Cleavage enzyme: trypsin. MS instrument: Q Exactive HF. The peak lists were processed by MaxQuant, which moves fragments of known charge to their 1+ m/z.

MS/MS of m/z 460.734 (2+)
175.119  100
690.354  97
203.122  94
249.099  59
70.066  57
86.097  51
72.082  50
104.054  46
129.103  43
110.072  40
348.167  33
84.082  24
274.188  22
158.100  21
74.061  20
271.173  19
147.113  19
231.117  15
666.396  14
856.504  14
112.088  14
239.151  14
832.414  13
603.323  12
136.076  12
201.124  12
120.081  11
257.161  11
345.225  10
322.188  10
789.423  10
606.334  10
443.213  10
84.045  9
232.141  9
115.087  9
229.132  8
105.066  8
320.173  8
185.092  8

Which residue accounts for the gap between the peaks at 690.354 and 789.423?
The observed gap, 99.069, agrees with the residue mass of valine (V), 99.068.

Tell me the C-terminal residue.
Arginine (R)

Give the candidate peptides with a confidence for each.
- MVSGLNGSR (prob. 98%)

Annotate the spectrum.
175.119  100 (y1)
690.354  97 (y7)
203.122  94 (a2)
249.099  59 (n/a)
70.066  57 (n/a)
86.097  51 (imm. L/I)
72.082  50 (imm. V)
104.054  46 (imm. M)
129.103  43 (n/a)
110.072  40 (n/a)
348.167  33 (n/a)
84.082  24 (n/a)
274.188  22 (n/a)
158.100  21 (n/a)
74.061  20 (n/a)
271.173  19 (n/a)
147.113  19 (n/a)
231.117  15 (b2)
666.396  14 (n/a)
856.504  14 (n/a)
112.088  14 (imm. R-NH3)
239.151  14 (n/a)
832.414  13 (n/a)
603.323  12 (y6)
136.076  12 (n/a)
201.124  12 (n/a)
120.081  11 (n/a)
257.161  11 (n/a)
345.225  10 (n/a)
322.188  10 (n/a)
789.423  10 (y8)
606.334  10 (n/a)
443.213  10 (n/a)
84.045  9 (n/a)
232.141  9 (n/a)
115.087  9 (n/a)
229.132  8 (n/a)
105.066  8 (n/a)
320.173  8 (n/a)
185.092  8 (n/a)

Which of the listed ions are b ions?
b2.

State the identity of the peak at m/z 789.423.
The ion y8 gives the peak at m/z 789.423; it corresponds to the last 8 residues (VSGLNGSR), charge 1+.